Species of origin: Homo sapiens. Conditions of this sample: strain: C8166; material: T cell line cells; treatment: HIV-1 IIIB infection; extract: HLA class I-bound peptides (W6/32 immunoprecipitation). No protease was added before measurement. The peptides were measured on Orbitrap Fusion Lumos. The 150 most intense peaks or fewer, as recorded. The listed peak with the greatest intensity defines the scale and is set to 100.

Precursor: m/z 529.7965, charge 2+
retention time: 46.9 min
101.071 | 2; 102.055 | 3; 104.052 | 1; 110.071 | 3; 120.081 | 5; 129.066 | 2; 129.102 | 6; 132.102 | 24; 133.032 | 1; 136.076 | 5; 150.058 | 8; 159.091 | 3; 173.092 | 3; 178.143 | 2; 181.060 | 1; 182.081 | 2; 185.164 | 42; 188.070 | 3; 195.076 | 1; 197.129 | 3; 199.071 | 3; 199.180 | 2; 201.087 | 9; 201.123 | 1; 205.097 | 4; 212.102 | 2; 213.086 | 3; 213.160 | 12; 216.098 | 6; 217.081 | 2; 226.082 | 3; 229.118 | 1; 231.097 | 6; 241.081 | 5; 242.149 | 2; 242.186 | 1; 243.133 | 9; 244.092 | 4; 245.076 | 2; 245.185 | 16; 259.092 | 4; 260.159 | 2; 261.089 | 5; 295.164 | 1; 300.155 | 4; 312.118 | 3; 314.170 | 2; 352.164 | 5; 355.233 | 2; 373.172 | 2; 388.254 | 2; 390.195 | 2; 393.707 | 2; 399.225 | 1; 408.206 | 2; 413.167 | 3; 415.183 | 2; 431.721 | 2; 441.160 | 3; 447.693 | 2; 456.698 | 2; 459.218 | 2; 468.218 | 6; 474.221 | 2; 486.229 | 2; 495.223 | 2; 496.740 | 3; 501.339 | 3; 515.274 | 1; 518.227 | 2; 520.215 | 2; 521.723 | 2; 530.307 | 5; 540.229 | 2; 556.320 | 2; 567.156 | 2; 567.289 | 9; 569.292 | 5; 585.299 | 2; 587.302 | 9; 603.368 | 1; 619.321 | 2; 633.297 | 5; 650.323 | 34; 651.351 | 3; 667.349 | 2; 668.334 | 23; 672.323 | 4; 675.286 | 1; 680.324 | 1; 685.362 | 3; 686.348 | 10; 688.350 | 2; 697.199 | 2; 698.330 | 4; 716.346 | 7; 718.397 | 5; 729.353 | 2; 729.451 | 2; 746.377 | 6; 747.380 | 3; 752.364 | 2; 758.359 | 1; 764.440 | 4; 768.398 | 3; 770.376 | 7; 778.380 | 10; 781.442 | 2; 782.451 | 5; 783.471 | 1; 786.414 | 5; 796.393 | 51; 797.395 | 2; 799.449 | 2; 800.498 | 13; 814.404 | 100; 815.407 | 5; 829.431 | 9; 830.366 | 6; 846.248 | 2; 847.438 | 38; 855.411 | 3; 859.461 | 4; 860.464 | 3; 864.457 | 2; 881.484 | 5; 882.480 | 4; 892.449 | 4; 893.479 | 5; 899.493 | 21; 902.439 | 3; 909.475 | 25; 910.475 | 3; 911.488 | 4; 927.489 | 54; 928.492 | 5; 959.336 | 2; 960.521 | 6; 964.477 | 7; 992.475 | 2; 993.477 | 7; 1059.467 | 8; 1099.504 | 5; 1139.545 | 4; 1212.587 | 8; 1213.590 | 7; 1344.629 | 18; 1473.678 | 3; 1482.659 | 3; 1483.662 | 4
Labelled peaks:
101.07  imm Q
102.06  a1
132.10  y1
173.09  int(EA-CO)
201.09  int(EA)
201.12  int(VT)
231.10  a2
241.08  b2-H2O
242.15  int(QL)
245.19  y2
259.09  b2
312.12  b3-H2O
355.23  y3-H2O
468.22  b4-H2O
486.23  b4
567.29  b5-H2O
585.30  b5
668.33  b6-H2O
686.35  b6
783.47  y7-NH3
786.41  a7
796.39  b7-H2O
797.40  b7-H2O isotope
800.50  y7
814.40  b7
815.41  b7 isotope
899.49  a8
909.48  b8-H2O
910.48  b8-H2O isotope
927.49  b8
928.49  b8 isotope
Likeliest peptide: EEARVTQLI
Assignment confidence: 99%
Runners-up: none close
Error: +1.6 ppm; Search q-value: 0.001; Residues whose order the peaks leave open: A3-R4